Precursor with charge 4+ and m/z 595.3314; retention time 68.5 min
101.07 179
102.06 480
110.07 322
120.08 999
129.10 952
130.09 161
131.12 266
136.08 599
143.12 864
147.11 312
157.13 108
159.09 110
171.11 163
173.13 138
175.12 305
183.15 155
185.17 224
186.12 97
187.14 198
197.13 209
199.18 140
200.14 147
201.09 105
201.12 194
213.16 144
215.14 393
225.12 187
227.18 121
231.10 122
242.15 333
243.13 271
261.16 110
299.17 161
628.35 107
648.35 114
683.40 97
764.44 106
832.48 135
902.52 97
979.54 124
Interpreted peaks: 101.07 [imm. Q]; 102.06 [imm. E]; 120.08 [imm. F]; 129.10 [y1-H2O]; 130.09 [y1-NH3]; 143.12 [a1]; 147.11 [y1]; 171.11 [b1]; 299.17 [b2]; 683.40 [y11++]
Potential peptides: {"[+57.0215]-LQLETEIEALKEELLFM[+15.9949]KK": "10%", "LQLE[+57.0215]TEIEALKEELLFM[+15.9949]KK": "5%", "LQLETEIE[+57.0215]ALKEELLFM[+15.9949]KK": "5%", "LQLETE[+57.0215]IEALKEELLFM[+15.9949]KK": "5%"}
Measured neutral mass: 2377.296 Da

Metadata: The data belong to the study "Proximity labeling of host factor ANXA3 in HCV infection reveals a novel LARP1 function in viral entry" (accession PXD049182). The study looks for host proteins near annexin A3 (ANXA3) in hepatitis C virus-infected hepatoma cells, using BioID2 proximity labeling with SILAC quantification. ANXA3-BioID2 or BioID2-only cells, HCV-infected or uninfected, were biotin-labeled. Recorded for this sample: organism: Homo sapiens; hepatitis C virus; strain: Huh7.5; material: cell lysate streptavidin pull-down; extract: biotinylated proteins, streptavidin enrichment, in-gel trypsin digest. Protease used: trypsin. How were the spectra acquired? On Q Exactive, using HCD.